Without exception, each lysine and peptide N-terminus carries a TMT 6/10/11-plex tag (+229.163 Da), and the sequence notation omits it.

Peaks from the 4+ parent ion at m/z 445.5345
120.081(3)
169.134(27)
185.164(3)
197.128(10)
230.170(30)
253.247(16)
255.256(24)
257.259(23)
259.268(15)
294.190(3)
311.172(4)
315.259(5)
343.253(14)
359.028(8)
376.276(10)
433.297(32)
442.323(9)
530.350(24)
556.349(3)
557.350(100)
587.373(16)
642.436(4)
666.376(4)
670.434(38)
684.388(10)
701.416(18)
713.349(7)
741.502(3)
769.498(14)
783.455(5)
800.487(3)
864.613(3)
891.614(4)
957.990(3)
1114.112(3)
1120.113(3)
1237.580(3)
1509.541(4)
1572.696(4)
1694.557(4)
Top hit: LVDLVIPVNGPGK [almost certain, 99%]
Modified residues: only the fixed ones; Calculated monoisotopic mass: 1778.1072 Da; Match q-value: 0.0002; Order not fixed by the main ion series: I6-P7
Ions assigned: 169.134 internal PV-28, 197.128 internal PV, 230.170 tag ion, 294.190 y4^2, 311.172 internal PVN, 315.259 a1, 343.253 b1, 376.276 y1, 433.297 y2, 442.323 b2, 530.350 y3, 557.350 b3, 587.373 y4, 642.436 a4, 670.434 b4, 684.388 y5-17, 701.416 y5, 769.498 b5, 783.455 y6-17, 800.487 y6

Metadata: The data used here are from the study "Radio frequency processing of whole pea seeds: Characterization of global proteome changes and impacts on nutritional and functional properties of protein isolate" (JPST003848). Species sampled: Lathyrus oleraceus subsp. oleraceus. Peptides were generated by digestion with trypsin. Acquired on Q Exactive.